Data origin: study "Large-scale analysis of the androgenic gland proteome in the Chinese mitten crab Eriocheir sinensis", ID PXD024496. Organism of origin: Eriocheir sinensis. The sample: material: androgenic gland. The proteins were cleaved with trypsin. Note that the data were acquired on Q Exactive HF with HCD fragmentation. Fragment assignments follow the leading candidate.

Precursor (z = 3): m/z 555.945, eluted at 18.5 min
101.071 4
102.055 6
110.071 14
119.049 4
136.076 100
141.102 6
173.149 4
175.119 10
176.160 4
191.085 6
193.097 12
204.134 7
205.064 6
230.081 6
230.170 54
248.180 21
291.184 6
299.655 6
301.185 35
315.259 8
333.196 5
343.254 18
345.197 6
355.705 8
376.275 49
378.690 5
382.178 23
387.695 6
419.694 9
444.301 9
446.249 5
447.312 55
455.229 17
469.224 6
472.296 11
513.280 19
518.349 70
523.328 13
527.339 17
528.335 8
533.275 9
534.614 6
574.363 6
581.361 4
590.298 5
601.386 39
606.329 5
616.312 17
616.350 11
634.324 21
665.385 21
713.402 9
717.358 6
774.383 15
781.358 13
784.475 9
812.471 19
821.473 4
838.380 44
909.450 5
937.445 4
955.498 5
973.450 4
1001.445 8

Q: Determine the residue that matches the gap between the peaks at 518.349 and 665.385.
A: Delta = 147.036; match: methionine (M) with oxidation (residue mass 147.035).

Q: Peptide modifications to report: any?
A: Yes, it carries a TMT 6/10/11-plex tag on the N-terminus, oxidation on M5, oxidation on M8 and a TMT 6/10/11-plex tag on K11.

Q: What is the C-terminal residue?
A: Lysine (K).

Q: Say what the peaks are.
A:
376.28	y1 +K(+229.16)
447.31	y2 +A
518.35	y3 +A
665.39	y4 +M(+15.99)
333.20	y4^2+
345.20	b1 +(+229.16)-D
446.25	b2 +T
533.28	b3 +S
634.32	b4 +T
781.36	b5 +M(+15.99)
838.38	b6 +G
1001.45	b7 +Y
601.39	y4-CH4SO
821.47	y6-CH4SO
616.31	b4-H2O
717.36	b5-CH4SO
774.38	b6-CH4SO
937.45	b7-CH4SO
606.33	a4
973.45	a7
534.61	p-CH4SO^3+
205.06	M(+15.99)G internal
136.08	immonium Y
230.17	whole tag

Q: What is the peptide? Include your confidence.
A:
#1 (+229.16)-DTSTM(+15.99)GYM(+15.99)AAK(+229.16) - 99%